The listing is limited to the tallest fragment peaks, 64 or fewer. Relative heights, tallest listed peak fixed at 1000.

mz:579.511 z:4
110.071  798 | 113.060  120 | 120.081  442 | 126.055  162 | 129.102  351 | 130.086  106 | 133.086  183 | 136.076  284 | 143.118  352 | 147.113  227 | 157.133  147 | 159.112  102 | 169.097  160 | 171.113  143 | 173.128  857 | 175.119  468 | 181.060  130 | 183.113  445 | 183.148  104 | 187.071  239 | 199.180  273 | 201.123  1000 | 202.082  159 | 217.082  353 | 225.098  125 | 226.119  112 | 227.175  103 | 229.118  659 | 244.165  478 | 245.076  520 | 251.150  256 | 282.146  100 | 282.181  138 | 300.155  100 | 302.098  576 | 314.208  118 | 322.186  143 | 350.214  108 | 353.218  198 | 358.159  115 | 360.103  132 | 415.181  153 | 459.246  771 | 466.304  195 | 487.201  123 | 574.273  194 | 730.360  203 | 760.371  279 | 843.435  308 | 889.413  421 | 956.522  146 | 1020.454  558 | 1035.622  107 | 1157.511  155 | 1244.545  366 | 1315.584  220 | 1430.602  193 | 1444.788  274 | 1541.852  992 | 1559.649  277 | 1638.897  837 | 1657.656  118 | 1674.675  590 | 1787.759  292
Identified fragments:
y1	175.12
y2	322.19
y3	459.25
y4	574.27
y6	760.37
y7	889.41
y8	1020.45
y9	1157.51
y10	1244.55
y11	1315.58
y12	1430.60
y13	1559.65
y14	1674.68
y15	1787.76
b2	229.12
b3	358.16
b4	415.18
y14-17	1657.66
a2	201.12
internal-GL-28	143.12
internal-GL	171.11
internal-EG	187.07
internal-LL-28	199.18
internal-ES	217.08
internal-SH	225.10
internal-LL	227.18
internal-DE	245.08
internal-EGL-18	282.15
internal-EGL	300.16
internal-DEG	302.10
internal-DED	360.10
immonium H	110.07
immonium F	120.08
Candidate: LDEGLLDEDASHMESVDHFR (prob. 0.99)
Modified residues: none
Molecular formula: C97H147N27O37S
Cleavages seen: 17 of 19
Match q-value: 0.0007

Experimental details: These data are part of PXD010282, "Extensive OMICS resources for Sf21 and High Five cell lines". Organisms in this study: Spodoptera frugiperda and Trichoplusia ni. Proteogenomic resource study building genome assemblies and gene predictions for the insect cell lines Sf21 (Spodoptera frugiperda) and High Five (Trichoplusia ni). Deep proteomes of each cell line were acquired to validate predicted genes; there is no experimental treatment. The protein sample was treated with trypsin for digestion. Note that fragments of known charge are reported as if singly charged.